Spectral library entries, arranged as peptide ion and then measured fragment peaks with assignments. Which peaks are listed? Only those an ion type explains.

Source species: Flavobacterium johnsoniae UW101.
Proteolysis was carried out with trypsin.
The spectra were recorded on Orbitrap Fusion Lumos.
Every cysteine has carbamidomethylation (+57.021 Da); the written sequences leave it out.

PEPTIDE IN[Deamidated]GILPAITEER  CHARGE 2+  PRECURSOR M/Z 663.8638
175.118 6 y1
286.139 21 b3
304.160 5 y2
371.228 16 a4
399.224 18 b4
408.217 6 y7++
815.424 100 y7
928.507 30 y8
1098.603 7 y10
1213.642 15 y11
Conf.: 0.99

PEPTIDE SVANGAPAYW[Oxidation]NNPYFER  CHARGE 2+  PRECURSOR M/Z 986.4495
159.112 16 a2
169.096 13 b2-H2O
175.118 12 y1
187.107 10 b2
243.108 16 internal-ANG
297.155 6 internal-GAPA
304.162 7 y2
332.160 9 internal-PAY
366.141 9 internal-YW[Oxidation]
411.198 12 b5-H2O
412.182 6 b5-NH3
451.229 6 y3
483.219 4 b6-NH3
694.320 5 y5-NH3
711.345 27 y5
825.386 9 y6
939.429 12 y7
1123.492 81 y8-H2O
1141.502 26 y8
1287.548 5 y9-NH3
1304.565 14 y9
1375.601 9 y10
1454.646 8 y11-H2O
1455.639 11 y11-NH3
1472.654 100 y11
1543.688 4 y12
1600.709 6 y13
Conf.: 0.90